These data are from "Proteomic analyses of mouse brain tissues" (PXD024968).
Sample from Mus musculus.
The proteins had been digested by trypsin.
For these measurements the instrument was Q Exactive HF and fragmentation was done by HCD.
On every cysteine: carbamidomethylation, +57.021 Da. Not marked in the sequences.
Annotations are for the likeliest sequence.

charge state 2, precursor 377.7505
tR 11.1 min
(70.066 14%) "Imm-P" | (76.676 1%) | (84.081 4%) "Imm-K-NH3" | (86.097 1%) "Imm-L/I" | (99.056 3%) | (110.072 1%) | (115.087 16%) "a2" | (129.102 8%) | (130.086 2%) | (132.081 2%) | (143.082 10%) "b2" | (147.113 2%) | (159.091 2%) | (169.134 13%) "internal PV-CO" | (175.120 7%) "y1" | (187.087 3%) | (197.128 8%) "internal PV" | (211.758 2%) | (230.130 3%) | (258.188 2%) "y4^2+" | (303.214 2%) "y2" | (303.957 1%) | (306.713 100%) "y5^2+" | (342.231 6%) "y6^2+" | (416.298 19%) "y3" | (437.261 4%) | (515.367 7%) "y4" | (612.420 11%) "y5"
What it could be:
#1 AAPVIKR - confident
PTMs: none
Elemental formula: C34H63N11O8
Theoretical neutral mass: 753.4861 Da
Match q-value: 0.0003
Protein match: Titin (Ttn, A2ASS6)
Protein positions: 4342-4348
Species: Mus musculus
Measured neutral mass: 753.486 Da
Residues whose order the peaks leave open: none